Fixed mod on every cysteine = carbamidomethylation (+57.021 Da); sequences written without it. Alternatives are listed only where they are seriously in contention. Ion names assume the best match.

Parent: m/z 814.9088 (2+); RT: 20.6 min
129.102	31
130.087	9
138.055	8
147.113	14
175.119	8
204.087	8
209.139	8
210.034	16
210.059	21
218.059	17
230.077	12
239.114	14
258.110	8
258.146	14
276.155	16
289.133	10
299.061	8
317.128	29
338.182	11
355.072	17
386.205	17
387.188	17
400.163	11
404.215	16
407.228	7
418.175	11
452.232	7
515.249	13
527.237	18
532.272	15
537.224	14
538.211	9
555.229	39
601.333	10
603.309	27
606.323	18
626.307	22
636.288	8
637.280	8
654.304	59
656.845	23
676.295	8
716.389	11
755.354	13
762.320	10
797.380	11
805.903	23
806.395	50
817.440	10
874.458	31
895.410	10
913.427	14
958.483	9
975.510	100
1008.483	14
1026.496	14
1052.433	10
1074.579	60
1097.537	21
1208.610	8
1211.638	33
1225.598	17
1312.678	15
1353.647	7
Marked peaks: y(1) (147.113), y(2) (276.155), y(3) (404.215), y(4) (532.272), y(5) (603.309), y(6) (716.389), y(7) (817.440), y(8) (874.458), y(9) (975.510), y(10) (1074.579), y(11) (1211.638), y(11)^2+ (606.323), y(12) (1312.678), y(12)^2+ (656.845), b(2) (218.059), b(3) (317.128), b(4) (418.175), b(5) (555.229), b(6) (654.304), b(7) (755.354), b(9) (913.427), b(10) (1026.496), b(11) (1097.537), b(12) (1225.598), b(13) (1353.647), y(1)-H2O (129.102), y(1)-NH3 (130.087), y(2)-H2O (258.146), y(3)-H2O (386.205), y(3)-NH3 (387.188), y(4)-NH3 (515.249), y(9)-NH3 (958.483), b(4)-H2O (400.163), b(5)-H2O (537.224), b(6)-H2O (636.288), b(9)-H2O (895.410), b(10)-H2O (1008.483), a(3) (289.133), a(5) (527.237), a(6) (626.307), precursor-H2O^2+ (805.903), precursor-NH3^2+ (806.395), TH internal (239.114), QE internal (258.110), VTH internal (338.182)
Sequences that fit:
#1 CGVTHVTGTLAQQEK [99%]
Modifications: only the fixed ones
Molecular formula: C67H113N21O24S
Theoretical neutral mass: 1627.7988 Da
Intensity explained: 83%
Bonds covered: 13 of 14
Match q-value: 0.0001
Observed mass: 1627.803 Da

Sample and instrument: The sample is from Toxoplasma gondii GT1. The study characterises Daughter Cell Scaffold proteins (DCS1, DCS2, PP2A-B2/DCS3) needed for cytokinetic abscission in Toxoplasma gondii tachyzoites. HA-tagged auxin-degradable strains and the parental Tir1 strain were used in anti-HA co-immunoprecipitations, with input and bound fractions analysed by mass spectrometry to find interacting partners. Proteins were proteolysed with trypsin. The instrument was Q Exactive.